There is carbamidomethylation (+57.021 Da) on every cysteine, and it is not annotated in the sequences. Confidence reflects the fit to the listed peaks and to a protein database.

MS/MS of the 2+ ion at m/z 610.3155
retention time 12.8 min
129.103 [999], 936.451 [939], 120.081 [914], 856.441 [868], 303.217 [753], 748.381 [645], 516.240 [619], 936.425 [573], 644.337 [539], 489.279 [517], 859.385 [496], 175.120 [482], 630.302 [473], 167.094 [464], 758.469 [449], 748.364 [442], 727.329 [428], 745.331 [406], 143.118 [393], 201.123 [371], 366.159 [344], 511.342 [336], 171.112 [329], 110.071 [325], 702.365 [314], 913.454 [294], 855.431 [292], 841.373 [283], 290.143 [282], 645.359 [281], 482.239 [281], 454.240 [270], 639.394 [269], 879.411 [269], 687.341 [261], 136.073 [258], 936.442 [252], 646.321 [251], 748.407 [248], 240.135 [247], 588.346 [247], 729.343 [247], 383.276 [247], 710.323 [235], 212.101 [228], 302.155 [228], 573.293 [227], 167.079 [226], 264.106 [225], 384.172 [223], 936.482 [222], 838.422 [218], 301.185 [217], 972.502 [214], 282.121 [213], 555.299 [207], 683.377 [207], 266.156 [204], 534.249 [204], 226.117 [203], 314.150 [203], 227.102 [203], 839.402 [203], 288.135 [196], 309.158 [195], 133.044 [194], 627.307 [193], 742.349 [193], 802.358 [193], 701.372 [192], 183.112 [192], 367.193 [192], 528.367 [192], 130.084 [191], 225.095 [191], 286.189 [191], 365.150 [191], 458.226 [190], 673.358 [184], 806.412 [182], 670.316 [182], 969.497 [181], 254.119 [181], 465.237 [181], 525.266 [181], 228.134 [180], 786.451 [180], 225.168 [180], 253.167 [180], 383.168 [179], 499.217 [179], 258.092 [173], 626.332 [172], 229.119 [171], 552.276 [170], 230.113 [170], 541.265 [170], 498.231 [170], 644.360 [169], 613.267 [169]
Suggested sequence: GLLGMCVGEKR
Confidence in the match: 99%
Other candidates: n/a
Chemical formula: C50H90N16O15S2; Monoisotopic mass: 1218.6213 Da; Precursor mass error: -4.0 ppm; Explained intensity: 16%; Bond coverage: 8 of 10; Protein: Peptidyl-prolyl cis-trans isomerase FKBP9 (FKBP9, Q2KJC8); Organism: Bos taurus; Measured neutral mass: 1218.616 Da; Order taken from the database: G1-L2, G8-E9
Assignments:
y1	175.120
y2	303.217
y4	489.279
y5	588.346
y6	748.381
y7	879.411
y8	936.442
y9++	525.266
b2	171.112
y2-NH3	286.189
y10-NH3++	573.293
a2	143.118
imm(C(cam))	133.044

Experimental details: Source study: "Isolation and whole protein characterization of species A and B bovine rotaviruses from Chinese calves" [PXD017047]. Sample species: Bos taurus. The enzyme used for digestion was trypsin. Mass spectrometer used: TripleTOF 5600.